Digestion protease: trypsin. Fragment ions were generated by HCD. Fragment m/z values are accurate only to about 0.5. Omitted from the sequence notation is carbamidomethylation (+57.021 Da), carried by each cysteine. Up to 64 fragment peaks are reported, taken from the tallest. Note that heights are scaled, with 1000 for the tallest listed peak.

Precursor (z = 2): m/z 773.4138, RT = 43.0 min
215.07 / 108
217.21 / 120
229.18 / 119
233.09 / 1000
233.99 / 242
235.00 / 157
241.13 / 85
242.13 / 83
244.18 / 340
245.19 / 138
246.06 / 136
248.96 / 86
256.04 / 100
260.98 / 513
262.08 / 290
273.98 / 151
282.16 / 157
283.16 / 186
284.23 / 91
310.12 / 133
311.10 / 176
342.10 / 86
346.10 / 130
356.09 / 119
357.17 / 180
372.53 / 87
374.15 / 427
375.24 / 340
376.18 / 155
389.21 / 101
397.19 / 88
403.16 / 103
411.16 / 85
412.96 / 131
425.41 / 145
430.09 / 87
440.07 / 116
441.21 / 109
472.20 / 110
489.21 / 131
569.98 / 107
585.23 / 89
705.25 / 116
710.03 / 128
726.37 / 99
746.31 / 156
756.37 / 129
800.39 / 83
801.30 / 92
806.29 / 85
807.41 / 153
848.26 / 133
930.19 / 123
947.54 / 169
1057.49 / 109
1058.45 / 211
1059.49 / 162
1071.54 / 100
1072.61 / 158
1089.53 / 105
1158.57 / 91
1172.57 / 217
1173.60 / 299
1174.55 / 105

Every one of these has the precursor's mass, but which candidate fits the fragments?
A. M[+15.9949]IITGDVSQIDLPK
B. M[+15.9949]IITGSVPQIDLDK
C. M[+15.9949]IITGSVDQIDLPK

A: M[+15.9949]IITGDVSQIDLPK.

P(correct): 99%
Peaks accounted for: 244.18 y(2), 357.17 y(3), 472.20 y(4), 585.23 y(5), 800.39 y(7), 1071.54 y(10), 1172.57 y(11), 260.98 b(2), 374.15 b(3), 746.31 b(7), 356.09 b(3)-H2O, 1057.49 b(10)-NH3, 233.09 a(2), 346.10 a(3)